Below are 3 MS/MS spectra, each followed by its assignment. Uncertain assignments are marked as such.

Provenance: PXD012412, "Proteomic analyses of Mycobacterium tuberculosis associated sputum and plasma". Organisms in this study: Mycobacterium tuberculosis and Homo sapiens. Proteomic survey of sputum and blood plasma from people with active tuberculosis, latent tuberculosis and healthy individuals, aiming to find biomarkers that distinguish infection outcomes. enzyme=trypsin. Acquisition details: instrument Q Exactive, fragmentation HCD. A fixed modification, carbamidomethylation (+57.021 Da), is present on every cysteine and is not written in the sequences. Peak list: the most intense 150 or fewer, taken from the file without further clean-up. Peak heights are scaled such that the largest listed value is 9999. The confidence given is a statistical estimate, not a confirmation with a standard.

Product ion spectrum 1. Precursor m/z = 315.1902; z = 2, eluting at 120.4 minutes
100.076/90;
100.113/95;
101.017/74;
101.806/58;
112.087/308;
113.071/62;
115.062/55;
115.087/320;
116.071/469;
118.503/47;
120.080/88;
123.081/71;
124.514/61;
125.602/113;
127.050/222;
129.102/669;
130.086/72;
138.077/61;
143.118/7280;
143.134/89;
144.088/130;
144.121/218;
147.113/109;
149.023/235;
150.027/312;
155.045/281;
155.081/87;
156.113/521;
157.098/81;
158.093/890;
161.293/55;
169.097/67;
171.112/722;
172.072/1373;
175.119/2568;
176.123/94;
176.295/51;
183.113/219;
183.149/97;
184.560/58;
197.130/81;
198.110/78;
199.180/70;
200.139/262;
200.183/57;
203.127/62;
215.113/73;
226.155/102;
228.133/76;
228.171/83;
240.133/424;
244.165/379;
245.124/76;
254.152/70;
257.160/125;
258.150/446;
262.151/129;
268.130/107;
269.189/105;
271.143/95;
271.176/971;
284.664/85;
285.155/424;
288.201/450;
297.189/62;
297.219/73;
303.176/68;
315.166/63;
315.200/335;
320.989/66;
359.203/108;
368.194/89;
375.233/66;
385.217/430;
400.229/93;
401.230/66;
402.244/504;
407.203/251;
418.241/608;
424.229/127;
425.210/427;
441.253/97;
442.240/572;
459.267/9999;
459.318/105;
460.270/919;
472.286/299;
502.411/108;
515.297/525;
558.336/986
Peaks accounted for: {"175.119": "y1 +R", "288.201": "y2 +L", "402.244": "y4 +GG", "459.267": "y5 +G", "171.112": "b2 +LG", "228.133": "b3 +G", "285.155": "b4 +G", "158.093": "y1-NH3", "271.176": "y2-NH3", "385.217": "y4-NH3", "442.240": "y5-NH3", "143.118": "a2", "200.139": "a3", "257.160": "a4", "172.072": "internal-GGG", "112.087": "imm R-NH3", "144.121": "a2 iso1", "176.123": "y1 iso1", "460.270": "y5 iso1"}
Assignment: LGGGGLR, low or GLGAGVR, low
More than one peptide fits the precursor and some of the fragments.
Neutral mass: 628.366 Da

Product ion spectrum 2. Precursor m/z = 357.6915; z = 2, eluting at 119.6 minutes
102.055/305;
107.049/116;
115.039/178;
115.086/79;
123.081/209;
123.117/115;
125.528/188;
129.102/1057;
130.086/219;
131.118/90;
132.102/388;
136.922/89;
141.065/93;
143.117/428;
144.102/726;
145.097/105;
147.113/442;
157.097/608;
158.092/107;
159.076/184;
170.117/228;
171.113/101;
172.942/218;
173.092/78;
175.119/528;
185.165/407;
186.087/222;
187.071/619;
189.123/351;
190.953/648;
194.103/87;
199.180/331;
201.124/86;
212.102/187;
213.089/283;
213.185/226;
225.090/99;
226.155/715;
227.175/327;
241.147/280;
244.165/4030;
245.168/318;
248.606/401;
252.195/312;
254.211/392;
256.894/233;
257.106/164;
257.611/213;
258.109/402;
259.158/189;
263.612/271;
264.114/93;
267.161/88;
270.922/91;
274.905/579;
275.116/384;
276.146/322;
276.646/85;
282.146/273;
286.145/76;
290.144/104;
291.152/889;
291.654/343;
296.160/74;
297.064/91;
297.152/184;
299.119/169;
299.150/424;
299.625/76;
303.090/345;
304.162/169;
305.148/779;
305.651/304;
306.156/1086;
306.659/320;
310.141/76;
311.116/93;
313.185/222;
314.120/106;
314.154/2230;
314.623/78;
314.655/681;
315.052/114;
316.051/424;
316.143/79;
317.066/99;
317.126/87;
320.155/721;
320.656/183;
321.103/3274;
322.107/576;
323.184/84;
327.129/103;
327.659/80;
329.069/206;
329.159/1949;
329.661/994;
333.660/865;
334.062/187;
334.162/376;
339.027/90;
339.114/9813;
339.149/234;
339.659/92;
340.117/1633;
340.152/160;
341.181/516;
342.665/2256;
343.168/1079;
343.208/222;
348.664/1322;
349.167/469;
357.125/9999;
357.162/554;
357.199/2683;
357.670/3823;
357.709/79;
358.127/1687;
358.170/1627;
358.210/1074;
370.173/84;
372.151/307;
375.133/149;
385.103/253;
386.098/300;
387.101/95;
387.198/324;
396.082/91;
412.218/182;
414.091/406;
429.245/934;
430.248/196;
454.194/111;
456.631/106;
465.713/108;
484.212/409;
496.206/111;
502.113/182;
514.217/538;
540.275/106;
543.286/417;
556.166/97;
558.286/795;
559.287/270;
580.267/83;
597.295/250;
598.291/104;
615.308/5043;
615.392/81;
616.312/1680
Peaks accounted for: {"147.113": "y1 +K", "244.165": "y2 +P", "429.245": "y4 +AN", "558.286": "y5 +E", "615.308": "y6 +G", "157.097": "b2 +VG", "130.086": "y1-NH3", "226.155": "y2-H2O", "341.181": "y3-NH3", "412.218": "y4-NH3", "540.275": "y5-H2O", "597.295": "y6-H2O", "299.150": "y6-H2O 2+", "454.194": "b5-NH3", "129.102": "a2", "258.109": "internal-GEA", "372.151": "internal-GEAN", "102.055": "imm E", "245.168": "y2 iso1", "430.248": "y4 iso1", "559.287": "y5 iso1", "616.312": "y6 iso1"}
Assignment: VGEANPK, high
Modifications: none | Matched intensity: 20% | Protein match: Carbonic anhydrase 1 (CA1, P00915) | Neutral mass: 713.368 Da

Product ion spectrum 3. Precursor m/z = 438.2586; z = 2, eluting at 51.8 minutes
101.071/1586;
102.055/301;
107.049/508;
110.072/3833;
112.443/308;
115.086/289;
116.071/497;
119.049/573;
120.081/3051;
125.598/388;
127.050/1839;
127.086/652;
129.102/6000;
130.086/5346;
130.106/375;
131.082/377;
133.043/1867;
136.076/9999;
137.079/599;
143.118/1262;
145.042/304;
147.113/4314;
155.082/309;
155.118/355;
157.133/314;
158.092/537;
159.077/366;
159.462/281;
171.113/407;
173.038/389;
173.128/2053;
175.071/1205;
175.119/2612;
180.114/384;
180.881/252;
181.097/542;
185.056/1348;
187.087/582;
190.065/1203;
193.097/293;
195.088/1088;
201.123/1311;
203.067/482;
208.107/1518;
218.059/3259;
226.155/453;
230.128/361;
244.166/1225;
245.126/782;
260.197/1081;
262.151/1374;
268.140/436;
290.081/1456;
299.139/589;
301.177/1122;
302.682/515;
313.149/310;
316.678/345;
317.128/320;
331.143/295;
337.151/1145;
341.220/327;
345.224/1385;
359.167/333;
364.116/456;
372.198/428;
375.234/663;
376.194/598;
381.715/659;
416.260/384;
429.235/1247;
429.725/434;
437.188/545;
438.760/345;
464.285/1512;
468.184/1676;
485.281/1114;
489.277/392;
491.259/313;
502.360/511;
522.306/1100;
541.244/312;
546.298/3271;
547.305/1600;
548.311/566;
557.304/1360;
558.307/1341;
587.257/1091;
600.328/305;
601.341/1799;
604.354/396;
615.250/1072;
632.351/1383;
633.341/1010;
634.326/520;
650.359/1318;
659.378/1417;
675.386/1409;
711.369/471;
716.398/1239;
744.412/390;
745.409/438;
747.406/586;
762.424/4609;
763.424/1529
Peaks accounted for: {"175.119": "y1 +R", "262.151": "y2 +S", "375.234": "y3 +I", "522.306": "y4 +F", "650.359": "y5 +Q", "747.406": "y6 +P", "226.155": "b2 +KP", "158.092": "y1-NH3", "245.126": "y2-NH3", "632.351": "y5-H2O", "633.341": "y5-NH3", "316.678": "y5-H2O 2+", "101.071": "imm Q", "120.081": "imm F"}
Assignment: KPQFISR, fairly high
Modifications: none | Matched intensity: 14% | Neutral mass: 874.503 Da